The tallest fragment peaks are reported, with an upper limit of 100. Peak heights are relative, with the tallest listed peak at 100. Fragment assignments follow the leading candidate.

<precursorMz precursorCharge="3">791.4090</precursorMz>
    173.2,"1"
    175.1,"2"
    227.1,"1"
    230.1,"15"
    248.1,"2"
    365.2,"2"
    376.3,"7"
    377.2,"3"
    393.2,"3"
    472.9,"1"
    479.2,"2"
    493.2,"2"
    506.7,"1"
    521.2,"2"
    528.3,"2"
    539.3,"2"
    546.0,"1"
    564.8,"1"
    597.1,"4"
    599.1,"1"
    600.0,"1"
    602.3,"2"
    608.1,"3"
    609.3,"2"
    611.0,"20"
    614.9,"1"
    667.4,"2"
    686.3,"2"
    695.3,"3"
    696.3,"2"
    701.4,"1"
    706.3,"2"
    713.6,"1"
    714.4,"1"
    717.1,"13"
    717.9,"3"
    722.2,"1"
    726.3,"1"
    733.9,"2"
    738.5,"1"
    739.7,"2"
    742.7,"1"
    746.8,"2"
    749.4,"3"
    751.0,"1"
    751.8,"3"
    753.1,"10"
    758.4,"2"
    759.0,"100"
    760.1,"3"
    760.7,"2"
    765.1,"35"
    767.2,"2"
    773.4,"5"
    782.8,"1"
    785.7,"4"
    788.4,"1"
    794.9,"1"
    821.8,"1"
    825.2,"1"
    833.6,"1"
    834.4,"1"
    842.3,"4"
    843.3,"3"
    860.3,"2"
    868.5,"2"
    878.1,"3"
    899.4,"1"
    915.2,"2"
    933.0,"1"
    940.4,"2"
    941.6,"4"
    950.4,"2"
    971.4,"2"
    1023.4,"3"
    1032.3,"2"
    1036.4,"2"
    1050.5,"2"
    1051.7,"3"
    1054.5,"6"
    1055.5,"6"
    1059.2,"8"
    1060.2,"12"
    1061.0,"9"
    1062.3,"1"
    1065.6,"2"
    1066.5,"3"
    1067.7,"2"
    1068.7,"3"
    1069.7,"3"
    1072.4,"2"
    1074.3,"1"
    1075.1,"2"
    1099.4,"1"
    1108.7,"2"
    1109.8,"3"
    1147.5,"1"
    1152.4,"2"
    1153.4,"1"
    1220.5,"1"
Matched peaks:
y1: 376.3
y2: 539.3
y4: 773.4
y6: 1055.5
b1: 393.2
b2: 521.2
b3: 608.1
b4: 695.3
b7 2+: 611.0
b9 2+: 717.1
y5-H3PO4: 842.3
y7-H3PO4: 1054.5
y13-H3PO4 2+: 941.6
a2: 493.2
precursor-H3PO4 3+: 759.0
b4 M+1: 696.3
Assignment: [+229.1629]-YQSSPAK[+229.1629]PDS[+79.9663]SFYK[+229.1629]
How sure: 85%
Lower-ranked matches: [+229.1629]-YQSSPAK[+229.1629]PDSS[+79.9663]FYK[+229.1629] (10%)
Positional isomers that this scan does not fully resolve.
PTMs: a TMT 6/10/11-plex tag on the N-terminus, a TMT 6/10/11-plex tag on K7, phosphorylation on S10 and a TMT 6/10/11-plex tag on K14 | Monoisotopic mass: 2371.2070 Da | Mass error: -0.8 ppm | Intensity explained: 44% | Bond coverage: 10 of 13 | Organism: Homo sapiens | Order not fixed by the main ion series: P5-K7, S11-F12

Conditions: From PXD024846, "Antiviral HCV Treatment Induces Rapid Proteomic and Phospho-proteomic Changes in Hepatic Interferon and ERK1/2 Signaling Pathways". The sample was sourced from Homo sapiens. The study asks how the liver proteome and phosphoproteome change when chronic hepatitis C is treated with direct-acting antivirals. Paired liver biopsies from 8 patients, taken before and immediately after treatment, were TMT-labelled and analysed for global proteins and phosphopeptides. Experimental condition: material: liver biopsy; clinical group: chronic hepatitis C virus infection; treatment: before and after direct-acting antiviral therapy mixed in TMT plex. Instrument = Orbitrap Fusion. Expect fragment mass errors of up to 0.5 m/z.